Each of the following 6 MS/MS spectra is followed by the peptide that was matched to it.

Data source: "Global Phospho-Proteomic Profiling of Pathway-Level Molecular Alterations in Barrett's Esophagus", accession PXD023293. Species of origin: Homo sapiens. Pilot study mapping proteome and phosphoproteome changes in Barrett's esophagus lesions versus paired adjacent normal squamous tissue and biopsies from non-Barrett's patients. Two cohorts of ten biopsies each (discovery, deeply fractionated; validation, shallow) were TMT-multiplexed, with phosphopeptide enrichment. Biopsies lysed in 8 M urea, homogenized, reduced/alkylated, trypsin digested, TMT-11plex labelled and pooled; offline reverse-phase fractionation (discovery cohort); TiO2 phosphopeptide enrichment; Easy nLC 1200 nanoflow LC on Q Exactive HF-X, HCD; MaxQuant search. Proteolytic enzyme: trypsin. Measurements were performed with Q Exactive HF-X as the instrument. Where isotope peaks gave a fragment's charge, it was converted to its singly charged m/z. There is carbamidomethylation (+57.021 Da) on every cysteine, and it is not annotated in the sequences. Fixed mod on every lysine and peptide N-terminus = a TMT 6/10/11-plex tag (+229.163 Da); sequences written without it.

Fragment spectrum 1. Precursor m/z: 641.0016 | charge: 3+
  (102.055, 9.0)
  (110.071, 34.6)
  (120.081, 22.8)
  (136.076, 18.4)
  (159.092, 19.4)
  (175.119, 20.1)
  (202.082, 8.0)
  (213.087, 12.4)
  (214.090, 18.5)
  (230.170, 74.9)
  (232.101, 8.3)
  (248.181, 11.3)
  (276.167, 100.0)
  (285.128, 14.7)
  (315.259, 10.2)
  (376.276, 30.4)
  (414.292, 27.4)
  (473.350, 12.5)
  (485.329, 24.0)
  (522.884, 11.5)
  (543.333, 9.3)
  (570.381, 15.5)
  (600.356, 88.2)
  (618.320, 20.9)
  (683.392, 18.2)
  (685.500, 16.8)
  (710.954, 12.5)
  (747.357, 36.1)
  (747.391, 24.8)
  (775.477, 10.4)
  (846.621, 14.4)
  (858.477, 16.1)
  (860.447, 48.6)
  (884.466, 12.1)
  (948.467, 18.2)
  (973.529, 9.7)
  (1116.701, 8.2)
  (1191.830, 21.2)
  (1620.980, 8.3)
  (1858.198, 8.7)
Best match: IAADM(+15.99)SNIIENLDTR (secure, 99%)
Chemical formula: C77[13C]4H138N21[15N]O29S | Theoretical neutral mass: 1919.9825 Da | Mass error: +0.2 ppm | Bonds covered: 10 of 14 | Protein match: Phospholipase D1 (PLD1, Q13393) | Taxon: Homo sapiens
Fragment assignments:
| m/z | ion |
|---|---|
| 175.119 | y1+ |
| 276.167 | y2+ |
| 618.320 | y5+ |
| 747.357 | y6+ |
| 860.447 | y7+ |
| 973.529 | y8+ |
| 414.292 | b2+ |
| 485.329 | b3+ |
| 600.356 | b4+ |
| 747.391 | b5+ |
| 948.467 | b7+ |
| 683.392 | b5-CH4SO+ |
| 884.466 | b7-CH4SO+ |
| 315.259 | a1+ |
| 202.082 | internal-SN |
| 102.055 | immonium E |
| 230.170 | tag ion |

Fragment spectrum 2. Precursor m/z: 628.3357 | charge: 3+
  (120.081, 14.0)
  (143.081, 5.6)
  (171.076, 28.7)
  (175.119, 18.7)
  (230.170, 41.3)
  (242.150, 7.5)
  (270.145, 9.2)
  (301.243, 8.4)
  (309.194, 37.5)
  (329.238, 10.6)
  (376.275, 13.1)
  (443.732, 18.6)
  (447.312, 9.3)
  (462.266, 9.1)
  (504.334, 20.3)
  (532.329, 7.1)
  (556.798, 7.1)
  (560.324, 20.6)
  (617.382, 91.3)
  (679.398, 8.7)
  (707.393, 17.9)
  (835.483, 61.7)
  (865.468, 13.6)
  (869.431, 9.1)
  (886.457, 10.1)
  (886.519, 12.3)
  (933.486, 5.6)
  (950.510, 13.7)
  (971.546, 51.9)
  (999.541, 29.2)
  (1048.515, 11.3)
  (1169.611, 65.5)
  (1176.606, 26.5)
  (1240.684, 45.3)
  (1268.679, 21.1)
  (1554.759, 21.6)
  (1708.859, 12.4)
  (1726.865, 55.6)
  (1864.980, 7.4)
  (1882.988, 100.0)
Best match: VSGSFPEDSSKER (secure, 99%)
Chemical formula: C75[13C]8H133N19[15N]2O28 | Theoretical neutral mass: 1881.9838 Da | Mass error: +0.8 ppm | Bonds covered: 6 of 12 | Protein match: Syntaxin-7 (STX7, O15400) | Taxon: Homo sapiens
Fragment assignments:
| m/z | ion |
|---|---|
| 175.119 | y1+ |
| 835.483 | y5+ |
| 950.510 | y6+ |
| 1176.606 | y8+ |
| 1554.759 | y12+ |
| 329.238 | b1+ |
| 560.324 | b4+ |
| 707.393 | b5+ |
| 933.486 | b7+ |
| 1048.515 | b8+ |
| 301.243 | a1+ |
| 532.329 | a4+ |
| 679.398 | a5+ |
| 1882.988 | precursor+ |
| 120.081 | immonium F |
| 230.170 | tag ion |

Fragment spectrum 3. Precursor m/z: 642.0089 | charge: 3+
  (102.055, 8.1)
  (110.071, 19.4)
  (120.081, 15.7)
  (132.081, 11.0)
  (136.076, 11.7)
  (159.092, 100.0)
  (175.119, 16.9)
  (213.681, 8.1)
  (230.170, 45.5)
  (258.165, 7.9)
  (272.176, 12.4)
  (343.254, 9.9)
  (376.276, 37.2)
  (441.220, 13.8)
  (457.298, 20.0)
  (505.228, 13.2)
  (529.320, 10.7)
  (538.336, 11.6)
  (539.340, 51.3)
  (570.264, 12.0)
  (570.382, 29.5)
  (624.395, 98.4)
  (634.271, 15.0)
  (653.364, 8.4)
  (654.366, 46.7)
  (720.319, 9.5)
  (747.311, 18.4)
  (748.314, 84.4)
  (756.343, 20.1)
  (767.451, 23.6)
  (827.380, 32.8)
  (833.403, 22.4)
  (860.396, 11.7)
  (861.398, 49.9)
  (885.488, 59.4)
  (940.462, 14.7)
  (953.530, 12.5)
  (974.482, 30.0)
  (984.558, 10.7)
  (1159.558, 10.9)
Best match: INLAEDVLAWEHER (secure, 99%)
Chemical formula: C83[13C]4H135N22[15N]O26 | Theoretical neutral mass: 1923.0053 Da | Mass error: -0.2 ppm | Bonds covered: 10 of 13 | Protein match: BOS complex subunit NCLN (NCLN, Q969V3) | Taxon: Homo sapiens
Fragment assignments:
| m/z | ion |
|---|---|
| 175.119 | y1+ |
| 441.220 | y3+ |
| 570.264 | y4+ |
| 756.343 | y5+ |
| 827.380 | y6+ |
| 940.462 | y7+ |
| 343.254 | b1+ |
| 457.298 | b2+ |
| 570.382 | b3+ |
| 885.488 | b6+ |
| 984.558 | b7+ |
| 624.395 | b4-NH3+ |
| 102.055 | immonium E |
| 110.071 | immonium H |
| 159.092 | immonium W |
| 230.170 | tag ion |

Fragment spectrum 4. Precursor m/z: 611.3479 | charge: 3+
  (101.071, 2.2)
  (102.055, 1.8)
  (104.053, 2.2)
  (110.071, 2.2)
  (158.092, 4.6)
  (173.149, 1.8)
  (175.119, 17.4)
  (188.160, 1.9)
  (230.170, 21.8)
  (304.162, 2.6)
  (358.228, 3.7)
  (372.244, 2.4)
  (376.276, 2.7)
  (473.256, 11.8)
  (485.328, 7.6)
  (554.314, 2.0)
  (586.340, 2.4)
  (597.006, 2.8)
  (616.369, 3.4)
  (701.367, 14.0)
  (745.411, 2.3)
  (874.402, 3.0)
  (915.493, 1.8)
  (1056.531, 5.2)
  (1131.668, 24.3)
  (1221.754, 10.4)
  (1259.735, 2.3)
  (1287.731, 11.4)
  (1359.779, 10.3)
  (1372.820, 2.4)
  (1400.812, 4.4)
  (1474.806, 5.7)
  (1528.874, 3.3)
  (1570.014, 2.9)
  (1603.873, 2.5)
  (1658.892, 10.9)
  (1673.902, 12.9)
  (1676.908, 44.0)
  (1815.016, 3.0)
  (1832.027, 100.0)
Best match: QDIDTQKIQER (secure, 99%)
Chemical formula: C72[13C]8H136N20[15N]2O26 | Theoretical neutral mass: 1831.0205 Da | Mass error: +0.7 ppm | Bonds covered: 8 of 10 | Protein match: DNA repair protein RAD50 (RAD50, Q92878) | Taxon: Homo sapiens
Fragment assignments:
| m/z | ion |
|---|---|
| 175.119 | y1+ |
| 304.162 | y2+ |
| 1131.668 | y7+ |
| 1359.779 | y9+ |
| 1474.806 | y10+ |
| 358.228 | b1+ |
| 473.256 | b2+ |
| 586.340 | b3+ |
| 701.367 | b4+ |
| 1287.731 | b7+ |
| 1400.812 | b8+ |
| 1528.874 | b9+ |
| 158.092 | y1-NH3+ |
| 1259.735 | a7+ |
| 1372.820 | a8+ |
| 1832.027 | precursor+ |
| 101.071 | immonium Q |
| 102.055 | immonium E |
| 230.170 | tag ion |

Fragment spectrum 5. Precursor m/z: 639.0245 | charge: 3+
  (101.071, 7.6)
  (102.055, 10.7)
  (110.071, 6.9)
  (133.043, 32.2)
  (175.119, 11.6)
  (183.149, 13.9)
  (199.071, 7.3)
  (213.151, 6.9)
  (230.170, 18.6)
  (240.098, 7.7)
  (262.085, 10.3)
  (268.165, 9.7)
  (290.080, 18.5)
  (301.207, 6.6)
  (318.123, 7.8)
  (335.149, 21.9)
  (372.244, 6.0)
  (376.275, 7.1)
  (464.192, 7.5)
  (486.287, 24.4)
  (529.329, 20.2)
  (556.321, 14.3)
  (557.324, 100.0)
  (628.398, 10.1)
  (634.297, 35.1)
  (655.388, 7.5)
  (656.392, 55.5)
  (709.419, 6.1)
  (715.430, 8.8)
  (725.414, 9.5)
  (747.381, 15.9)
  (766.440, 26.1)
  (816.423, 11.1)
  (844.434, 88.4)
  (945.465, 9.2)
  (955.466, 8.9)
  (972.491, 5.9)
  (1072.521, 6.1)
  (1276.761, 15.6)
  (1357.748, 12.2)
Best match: TVAHAGMVGFPNAGK (probable, 90%)
Chemical formula: C80[13C]8H141N21[15N]2O22S | Theoretical neutral mass: 1914.0551 Da | Mass error: -1.8 ppm | Bonds covered: 4 of 14 | Protein match: Mitochondrial ribosome-associated GTPase 2 (MTG2, Q9H4K7) | Taxon: Homo sapiens
Fragment assignments:
| m/z | ion |
|---|---|
| 376.275 | y1+ |
| 715.430 | y5+ |
| 709.419 | b5+ |
| 766.440 | b6+ |
| 110.071 | immonium H |
| 230.170 | tag ion |

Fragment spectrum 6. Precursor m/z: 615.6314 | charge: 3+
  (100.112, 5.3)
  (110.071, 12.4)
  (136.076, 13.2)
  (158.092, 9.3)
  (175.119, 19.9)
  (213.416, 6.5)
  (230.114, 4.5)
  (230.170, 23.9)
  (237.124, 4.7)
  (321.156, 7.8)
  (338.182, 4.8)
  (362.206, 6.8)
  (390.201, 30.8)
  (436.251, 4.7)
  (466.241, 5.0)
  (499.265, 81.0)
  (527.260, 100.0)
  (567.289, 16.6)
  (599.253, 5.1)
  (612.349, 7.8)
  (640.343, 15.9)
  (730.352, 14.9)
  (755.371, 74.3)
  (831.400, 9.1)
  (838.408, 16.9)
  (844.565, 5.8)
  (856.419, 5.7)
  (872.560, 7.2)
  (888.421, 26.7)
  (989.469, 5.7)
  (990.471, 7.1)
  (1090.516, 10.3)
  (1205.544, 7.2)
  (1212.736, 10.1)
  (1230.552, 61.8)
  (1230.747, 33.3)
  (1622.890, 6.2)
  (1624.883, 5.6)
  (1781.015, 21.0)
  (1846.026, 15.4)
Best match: CHLDTTGTYTQYR (secure, 99%)
Chemical formula: C76[13C]4H122N21[15N]O26S | Theoretical neutral mass: 1843.8726 Da | Mass error: -0.1 ppm | Bonds covered: 12 of 12 | Protein match: Integrin beta-4 (ITGB4, P16144) | Taxon: Homo sapiens
Fragment assignments:
| m/z | ion |
|---|---|
| 175.119 | y1+ |
| 338.182 | y2+ |
| 466.241 | y3+ |
| 567.289 | y4+ |
| 730.352 | y5+ |
| 831.400 | y6+ |
| 888.421 | y7+ |
| 989.469 | y8+ |
| 1090.516 | y9+ |
| 1205.544 | y10+ |
| 390.201 | b1+ |
| 527.260 | b2+ |
| 640.343 | b3+ |
| 755.371 | b4+ |
| 856.419 | b5+ |
| 158.092 | y1-NH3+ |
| 321.156 | y2-NH3+ |
| 838.408 | b5-H2O+ |
| 362.206 | a1+ |
| 499.265 | a2+ |
| 612.349 | a3+ |
| 230.114 | internal-TQ |
| 110.071 | immonium H |
| 136.076 | immonium Y |
| 230.170 | tag ion |
| 990.471 | y8+ isotope |